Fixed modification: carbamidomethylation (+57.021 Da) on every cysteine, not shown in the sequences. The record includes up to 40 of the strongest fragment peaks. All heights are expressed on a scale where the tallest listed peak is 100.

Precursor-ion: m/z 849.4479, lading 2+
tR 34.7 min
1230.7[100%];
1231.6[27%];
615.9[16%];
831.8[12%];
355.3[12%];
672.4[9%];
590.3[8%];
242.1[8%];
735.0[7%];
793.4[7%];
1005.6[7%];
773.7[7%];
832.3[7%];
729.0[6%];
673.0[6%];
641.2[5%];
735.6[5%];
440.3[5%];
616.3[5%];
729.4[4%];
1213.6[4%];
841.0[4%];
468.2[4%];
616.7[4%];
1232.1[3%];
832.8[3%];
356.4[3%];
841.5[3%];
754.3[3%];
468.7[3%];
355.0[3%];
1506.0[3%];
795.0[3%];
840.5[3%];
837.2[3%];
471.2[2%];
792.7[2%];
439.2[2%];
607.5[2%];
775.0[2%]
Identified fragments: 590.3 -> y(5), 1005.6 -> y(9), 1230.7 -> y(11) +PQ, 615.9 -> y(11)++, 672.4 -> y(12)++ +I, 729.0 -> y(13)++ +L, 242.1 -> b(2) +IQ, 355.3 -> b(3) +L, 468.2 -> b(4) +I, 1213.6 -> y(11)-NH3, 1506.0 -> b(14)-H2O, 440.3 -> a(4), 840.5 -> precursor-H2O++, 356.4 -> b(3) isotope, 1231.6 -> y(11) isotope
Best match: IQLIPQNEGDASKER
Confidence in the match: 0.90
Could also be: none
Formula: C71H120N22O26 | Calculated mass: 1696.8744 Da | Mass error: +4.0 ppm | Bonds covered: 5 of 14 | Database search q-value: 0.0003 | Neutral mass: 1696.881 Da

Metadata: Sample from Arabidopsis thaliana. Sample details: strain: Col-0; material: seedlings; time: 12 days growth; extract: Strep-Tactin affinity purification of TST-AGO1 complexes. Proteolytic enzyme: trypsin. For these measurements the instrument was Orbitrap Fusion and fragmentation was done by CID. Expect fragment mass errors of up to 0.5 m/z.